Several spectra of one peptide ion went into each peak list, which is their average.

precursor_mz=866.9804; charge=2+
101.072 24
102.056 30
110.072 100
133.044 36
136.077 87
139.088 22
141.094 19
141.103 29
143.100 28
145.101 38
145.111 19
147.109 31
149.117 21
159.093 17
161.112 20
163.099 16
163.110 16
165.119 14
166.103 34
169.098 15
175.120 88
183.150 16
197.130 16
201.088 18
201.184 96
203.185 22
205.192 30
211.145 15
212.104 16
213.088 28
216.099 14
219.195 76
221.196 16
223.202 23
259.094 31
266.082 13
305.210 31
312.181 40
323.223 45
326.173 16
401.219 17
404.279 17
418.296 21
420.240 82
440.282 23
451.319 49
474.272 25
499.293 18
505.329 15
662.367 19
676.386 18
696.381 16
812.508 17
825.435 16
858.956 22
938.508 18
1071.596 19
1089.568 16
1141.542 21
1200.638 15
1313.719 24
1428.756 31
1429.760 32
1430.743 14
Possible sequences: {"(+304.21)-DLEYLVALAEHR": 0.99}
Share of listed intensity explained: 33%; Species: Escherichia coli
Peak labels:
y1 175.120
y2 312.181
y6 696.381
y9 1071.596
y10 1200.638
y11 1313.719
b1 420.240
b3 662.367
b4 825.435
b5 938.508
a2 505.329
imm. E 102.056
imm. H 110.072
imm. Y 136.077
intact tag 305.210

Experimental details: The sample originates from Escherichia coli. The fragments were produced by HCD.